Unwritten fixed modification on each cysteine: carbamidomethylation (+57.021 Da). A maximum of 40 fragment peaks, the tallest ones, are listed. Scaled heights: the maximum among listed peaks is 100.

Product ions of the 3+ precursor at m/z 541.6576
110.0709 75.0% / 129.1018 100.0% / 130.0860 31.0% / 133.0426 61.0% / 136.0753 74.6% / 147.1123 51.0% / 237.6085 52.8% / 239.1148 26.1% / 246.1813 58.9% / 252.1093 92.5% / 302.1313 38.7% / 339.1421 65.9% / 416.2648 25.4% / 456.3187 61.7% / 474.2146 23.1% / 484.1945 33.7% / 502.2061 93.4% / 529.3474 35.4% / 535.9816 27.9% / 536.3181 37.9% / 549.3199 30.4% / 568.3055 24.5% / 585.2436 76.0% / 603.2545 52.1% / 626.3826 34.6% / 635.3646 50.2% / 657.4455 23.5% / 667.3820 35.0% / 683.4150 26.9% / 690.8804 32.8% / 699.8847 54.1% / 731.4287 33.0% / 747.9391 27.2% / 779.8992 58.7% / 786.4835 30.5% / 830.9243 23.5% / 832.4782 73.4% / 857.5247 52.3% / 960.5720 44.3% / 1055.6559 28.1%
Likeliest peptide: KENPVVVAEKIQRI [0.99]
Mods: none; Chemical formula: C72H127N21O21; Calculated monoisotopic mass: 1621.9515 Da; Precursor error: -0.4 ppm; Bonds covered: 10 of 13; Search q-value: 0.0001; Protein: AN1-type zinc finger protein 5 (ZFAND5, O76080); Protein's organism: Homo sapiens; Neutral mass: 1621.951 Da; Order not fixed by the main ion series: P4-V5, Q12-I14
Peak labels: 857.5247: y7; 536.3181: prec-NH3³⁺ isotope; 529.3474: y4; 667.3820: b6; 626.3826: y11²⁺; 786.4835: y6; 1055.6559: y9; 535.9816: prec-NH3³⁺; 747.9391: y13²⁺; 683.4150: y12²⁺; 416.2648: y3; 568.3055: b5; 657.4455: y5

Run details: Species: Homo sapiens. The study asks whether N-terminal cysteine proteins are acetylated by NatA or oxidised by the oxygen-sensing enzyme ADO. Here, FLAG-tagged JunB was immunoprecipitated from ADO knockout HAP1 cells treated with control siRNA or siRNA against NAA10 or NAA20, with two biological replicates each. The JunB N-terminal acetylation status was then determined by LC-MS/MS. Recorded for this sample: strain: HAP1; material: cells; genotype: ADO knockout, transfected with JUNB-FLAG plasmid; health: chronic myelogenous leukemia derived cell line; treatment: non-targeting control siRNA; dose: 25 nM siRNA; medium: IMDM; extract: JUNB-FLAG immunoprecipitation (Flag-Trap), Arg-C digest. Precursors were fragmented using HCD; instrument: Orbitrap Eclipse.